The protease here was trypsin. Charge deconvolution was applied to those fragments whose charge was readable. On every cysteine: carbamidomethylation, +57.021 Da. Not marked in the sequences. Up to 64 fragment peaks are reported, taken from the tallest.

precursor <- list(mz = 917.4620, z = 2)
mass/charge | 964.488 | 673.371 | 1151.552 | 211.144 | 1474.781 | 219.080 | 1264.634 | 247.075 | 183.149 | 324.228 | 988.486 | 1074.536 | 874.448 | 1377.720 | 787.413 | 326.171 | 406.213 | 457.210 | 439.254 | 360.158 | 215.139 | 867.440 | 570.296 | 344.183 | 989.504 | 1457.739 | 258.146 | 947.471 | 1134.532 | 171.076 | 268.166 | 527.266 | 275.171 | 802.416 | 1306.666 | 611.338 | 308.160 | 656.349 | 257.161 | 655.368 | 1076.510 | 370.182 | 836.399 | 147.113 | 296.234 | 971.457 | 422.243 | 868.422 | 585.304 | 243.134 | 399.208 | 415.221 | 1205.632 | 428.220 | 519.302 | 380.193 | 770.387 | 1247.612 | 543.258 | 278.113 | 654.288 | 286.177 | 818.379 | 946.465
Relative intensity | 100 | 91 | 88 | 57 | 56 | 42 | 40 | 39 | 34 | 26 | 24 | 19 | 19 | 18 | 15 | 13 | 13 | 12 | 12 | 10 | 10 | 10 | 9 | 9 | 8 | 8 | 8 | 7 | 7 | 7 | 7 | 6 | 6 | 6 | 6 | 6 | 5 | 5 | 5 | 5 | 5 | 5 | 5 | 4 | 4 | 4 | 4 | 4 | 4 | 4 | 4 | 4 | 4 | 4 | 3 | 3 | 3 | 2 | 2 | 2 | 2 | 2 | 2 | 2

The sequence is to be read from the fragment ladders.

The uncharged mass of the precursor at m/z 917.4620 (2+) is 1832.909 Da.

y fragments, read from the C-terminus, starting with one water and one proton (19.018):
y1 147.113: +128.095 = K
y2 275.171: +128.058 = Q
y3 406.213: +131.042 = M
y(n) 673.371: +267.158 = unidentified residues
y(n) 787.413: +114.042 = N
y(n) 874.448: +87.035 = S
y(n) 988.486: +114.038 = N
y(n) 1151.552: +163.066 = Y
y(n) 1264.634: +113.082 = L/I
y(n) 1377.720: +113.086 = L/I
y(n) 1474.781: +97.061 = P
Step from the last y ion to MH+: 359.14 = unidentified residues

From the N-terminus, the b series, with one proton (1.007) as its origin:
b2 247.075: +246.068 = a gap consistent with D + M
b3 360.158: +113.083 = L/I
b4 457.210: +97.052 = P
b5 570.296: +113.086 = L/I

That gives [246.068]LPLLYNSN[267.158]MQK; these steps do not settle the rest. Mass does not tell L from I, so L stands for either.

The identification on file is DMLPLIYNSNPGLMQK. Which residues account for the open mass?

- DM: calculated 246.067, observed 246.068
- PGL: calculated 267.158, observed 267.158
The peptide's calculated mass is 1832.916 Da.

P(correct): 0.99
Ion assignments:
y1: 147.113
internal LP-CO: 183.149
internal LP: 211.144
a2: 219.080
b2: 247.075
y2-H2O: 257.161
y2-NH3: 258.146
internal PGL: 268.166
y2: 275.171
internal YN: 278.113
internal LPL: 324.228
b3: 360.158
internal PGLM: 399.208
y3: 406.213
b4: 457.210
internal PGLMQ: 527.266
b5: 570.296
y6-NH3: 656.349
y6: 673.371
y7-NH3: 770.387
y7: 787.413
y8: 874.448
y9-NH3: 971.457
y9: 988.486
y10-NH3: 1134.532
y10: 1151.552
y11-NH3: 1247.612
y11: 1264.634
y12: 1377.720
y13-NH3: 1457.739
y13: 1474.781